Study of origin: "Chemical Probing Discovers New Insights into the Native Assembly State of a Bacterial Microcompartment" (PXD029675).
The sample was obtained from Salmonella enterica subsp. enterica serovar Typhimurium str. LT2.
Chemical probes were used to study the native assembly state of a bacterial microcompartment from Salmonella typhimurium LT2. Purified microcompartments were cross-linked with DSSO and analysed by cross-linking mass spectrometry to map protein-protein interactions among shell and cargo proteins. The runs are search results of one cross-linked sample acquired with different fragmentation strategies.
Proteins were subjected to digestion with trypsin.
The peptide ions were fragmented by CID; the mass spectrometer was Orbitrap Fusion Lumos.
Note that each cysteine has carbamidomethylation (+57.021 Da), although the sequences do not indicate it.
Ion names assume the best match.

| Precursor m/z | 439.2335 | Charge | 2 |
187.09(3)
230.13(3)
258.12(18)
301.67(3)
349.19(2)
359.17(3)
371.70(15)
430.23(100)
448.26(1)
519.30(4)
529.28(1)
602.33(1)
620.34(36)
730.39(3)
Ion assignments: 349.19 [y3+ +AMK]; 448.26 [y4+ +V]; 519.30 [y5+ +A]; 620.34 [y6+ +T]; 258.12 [b2+ +AW]; 359.17 [b3+ +T]; 529.28 [b5+ +AV]; 602.33 [y6-H2O+]; 301.67 [y6-H2O++]; 230.13 [a2+]; 430.23 [p-H2O++]
Match: AWTAVAMK (very high, 99%)
Modifications: none
Molecular formula: C40H64N10O10S
Monoisotopic mass: 876.4528 Da
Precursor error: -0.4 ppm
Intensity explained: 90%
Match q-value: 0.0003